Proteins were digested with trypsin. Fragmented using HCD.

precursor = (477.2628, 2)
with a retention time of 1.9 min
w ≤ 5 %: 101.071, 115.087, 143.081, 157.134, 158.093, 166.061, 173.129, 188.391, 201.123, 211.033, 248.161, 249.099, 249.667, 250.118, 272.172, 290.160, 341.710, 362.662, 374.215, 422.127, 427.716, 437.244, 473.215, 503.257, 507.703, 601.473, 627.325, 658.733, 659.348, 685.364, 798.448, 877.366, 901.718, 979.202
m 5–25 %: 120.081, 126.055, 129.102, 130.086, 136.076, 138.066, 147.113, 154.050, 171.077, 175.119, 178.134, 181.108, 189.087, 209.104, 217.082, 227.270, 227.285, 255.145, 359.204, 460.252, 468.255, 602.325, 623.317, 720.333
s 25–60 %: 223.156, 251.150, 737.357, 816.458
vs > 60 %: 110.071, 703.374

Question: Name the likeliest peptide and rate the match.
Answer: HLTVEQAR 0.99

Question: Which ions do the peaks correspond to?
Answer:
ion	m/z
y1	175.119
y3	374.215
y4	503.257
y5	602.325
y6	703.374
y7	816.458
b2	251.150
y1-NH3	158.093
y6-H2O	685.364
y7-H2O	798.448
a2	223.156
precursor-H2O++	468.255
internal TV-CO	173.129
internal TV	201.123
Imm-Q	101.071
Imm-H	110.071

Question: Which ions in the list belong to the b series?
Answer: b2.

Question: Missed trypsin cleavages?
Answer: No, none.

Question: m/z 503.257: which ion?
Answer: Ion y4 is the peak at m/z 503.257: the last 4 residues (EQAR), charge 1+.